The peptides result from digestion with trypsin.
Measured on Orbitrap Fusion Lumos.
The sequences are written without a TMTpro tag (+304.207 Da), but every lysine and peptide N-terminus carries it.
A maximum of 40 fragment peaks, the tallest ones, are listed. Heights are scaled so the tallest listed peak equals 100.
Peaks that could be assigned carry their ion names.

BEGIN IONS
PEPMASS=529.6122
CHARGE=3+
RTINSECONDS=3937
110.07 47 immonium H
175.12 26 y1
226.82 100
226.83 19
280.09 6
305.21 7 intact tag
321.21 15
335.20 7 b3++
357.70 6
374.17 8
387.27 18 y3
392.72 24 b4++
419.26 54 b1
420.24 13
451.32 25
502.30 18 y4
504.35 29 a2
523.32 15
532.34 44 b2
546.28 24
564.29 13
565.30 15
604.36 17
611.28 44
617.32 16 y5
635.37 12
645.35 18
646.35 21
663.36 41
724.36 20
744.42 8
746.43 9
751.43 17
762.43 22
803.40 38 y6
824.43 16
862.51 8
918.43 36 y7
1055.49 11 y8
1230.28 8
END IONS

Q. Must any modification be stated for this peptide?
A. Yep: deamidation on N6.

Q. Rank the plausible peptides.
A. NIHDWN(+0.98)DLVR - 99%

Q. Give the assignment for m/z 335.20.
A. The peak at m/z 335.20 is b3++: the first 3 residues (NIH), charge 2+.

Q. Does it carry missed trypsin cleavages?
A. Missed cleavages: none.

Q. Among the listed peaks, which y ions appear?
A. y1, y3, y4, y5, y6, y7 and y8.

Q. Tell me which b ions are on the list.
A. b1, b2, b3 and b4.